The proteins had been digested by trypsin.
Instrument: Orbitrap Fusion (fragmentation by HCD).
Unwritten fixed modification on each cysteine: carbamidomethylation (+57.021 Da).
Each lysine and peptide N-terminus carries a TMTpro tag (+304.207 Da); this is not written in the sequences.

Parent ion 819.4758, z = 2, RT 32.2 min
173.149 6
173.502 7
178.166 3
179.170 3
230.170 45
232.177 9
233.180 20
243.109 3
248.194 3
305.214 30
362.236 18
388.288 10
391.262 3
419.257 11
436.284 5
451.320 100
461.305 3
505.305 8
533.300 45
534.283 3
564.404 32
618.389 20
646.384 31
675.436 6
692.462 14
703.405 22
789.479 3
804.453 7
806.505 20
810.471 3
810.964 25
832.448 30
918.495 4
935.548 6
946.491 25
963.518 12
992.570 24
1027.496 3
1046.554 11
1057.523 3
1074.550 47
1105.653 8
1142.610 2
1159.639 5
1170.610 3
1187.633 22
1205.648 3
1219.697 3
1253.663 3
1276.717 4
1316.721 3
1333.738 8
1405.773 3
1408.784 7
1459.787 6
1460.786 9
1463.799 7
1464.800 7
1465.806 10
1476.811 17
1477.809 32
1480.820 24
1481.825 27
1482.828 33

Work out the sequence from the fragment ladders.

Precursor (2+) at m/z 819.4758: neutral mass 1636.937 Da.

y series | from C-terminus | start H2O + H+ (19.018):
y1 451.320: +432.302 = K(+304.21)
y2 564.404: +113.084 = L/I
y3 692.462: +128.058 = Q
y4 806.505: +114.043 = N
y5 935.548: +129.043 = E
y6 992.570: +57.022 = G
y7 1105.653: +113.083 = L/I
y8 1219.697: +114.044 = N
y9 1276.717: +57.020 = G
From the end of the y ladder to the whole peptide (MH+): 361.23 = G with the terminal +304.21

The b series is read from the N-terminus and starts from a proton (1.007):
b1 362.236: +361.229 = G with the terminal +304.21
b2 419.257: +57.021 = G
b3 533.300: +114.043 = N
b4 646.384: +113.084 = L/I
b5 703.405: +57.021 = G
b6 832.448: +129.043 = E
b7 946.491: +114.043 = N
b8 1074.550: +128.059 = Q
b9 1187.633: +113.083 = L/I
From: last b ion; to: whole peptide (MH+ - H2O); difference: 432.30 = K(+304.21)

With a calculated mass of 1636.939 Da, GGNLGENQIK is the matched peptide. Caveat: nothing in these steps tells L from I.

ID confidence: 99%
Interpreted peaks:
y1 451.320
y2 564.404
y3 692.462
y4 806.505
y5 935.548
y6 992.570
y7 1105.653
y8 1219.697
y9 1276.717
b1 362.236
b2 419.257
b3 533.300
b4 646.384
b5 703.405
b6 832.448
b7 946.491
b8 1074.550
b9 1187.633
y3-NH3 675.436
y4-NH3 789.479
b8-NH3 1057.523
b9-NH3 1170.610
a2 391.262
a3 505.305
a4 618.389
a6 804.453
a7 918.495
a8 1046.554
a9 1159.639
prec-H2O^2+ 810.471
prec-NH3^2+ 810.964
internal-NQ 243.109
tag ion 305.214